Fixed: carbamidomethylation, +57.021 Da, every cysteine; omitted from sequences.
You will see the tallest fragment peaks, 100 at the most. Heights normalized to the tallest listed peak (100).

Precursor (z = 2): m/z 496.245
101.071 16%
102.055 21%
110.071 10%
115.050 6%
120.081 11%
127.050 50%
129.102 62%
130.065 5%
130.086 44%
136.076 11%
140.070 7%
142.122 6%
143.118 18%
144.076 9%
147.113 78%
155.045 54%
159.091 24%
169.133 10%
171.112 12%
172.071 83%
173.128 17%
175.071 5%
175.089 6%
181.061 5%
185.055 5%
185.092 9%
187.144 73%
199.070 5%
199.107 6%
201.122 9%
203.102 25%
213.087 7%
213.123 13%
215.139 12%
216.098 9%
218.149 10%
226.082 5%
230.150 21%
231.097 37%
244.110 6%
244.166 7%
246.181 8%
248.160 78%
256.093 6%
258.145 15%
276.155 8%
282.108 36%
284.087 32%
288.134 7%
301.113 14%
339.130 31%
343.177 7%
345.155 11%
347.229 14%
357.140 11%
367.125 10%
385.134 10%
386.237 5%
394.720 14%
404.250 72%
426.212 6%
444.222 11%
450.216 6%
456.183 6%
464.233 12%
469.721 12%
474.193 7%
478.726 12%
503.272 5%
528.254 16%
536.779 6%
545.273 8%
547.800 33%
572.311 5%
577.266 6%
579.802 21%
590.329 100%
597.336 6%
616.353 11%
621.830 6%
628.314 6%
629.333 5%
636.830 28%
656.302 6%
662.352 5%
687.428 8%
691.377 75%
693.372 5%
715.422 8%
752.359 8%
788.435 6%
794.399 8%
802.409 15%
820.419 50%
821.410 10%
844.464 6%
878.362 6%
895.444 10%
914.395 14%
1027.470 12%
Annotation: y1 +K (147.113), y2 +T (248.160), y3 +V (347.229), y4 +G (404.250), y5 +W (590.329), y6 +T (691.377), y7 +E (820.419), b2 +GN (172.071), b3 +E (301.113), y1-18 (129.102), y1-17 (130.086), y2-18 (230.150), y4-18 (386.237), y7-18 (802.409), b2-17 (155.045), b3-17 (284.087), b4-17 (385.134), a2 (144.076), VT-28 internal (173.128), VT internal (201.122), ET-28 internal (203.102), ET-18 internal (213.087), ET internal (231.097), WG internal (244.110), GVT internal (258.145), TW internal (288.134), WGV internal (343.177), TWG internal (345.155), TWGV internal (444.222), imm. E (102.055), imm. W (159.091)
Putative peptide: GNETWGVTK - 0.99
Modifications: none
Matched intensity: 56%
Bond coverage: 7 of 8
Protein match: Calreticulin (CALR, P27797)
Termini: one end was not made by the enzyme
Stretches of unproven order: G1-N2

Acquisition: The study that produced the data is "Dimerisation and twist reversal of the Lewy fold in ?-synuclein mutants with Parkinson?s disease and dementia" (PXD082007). organism=Homo sapiens. Conditions of this sample: material: brain; extract: sarkosyl-insoluble fraction; method: label-free LC-MS/MS, Q Exactive Plus. Proteolysis: trypsin. How were the ions fragmented? By HCD.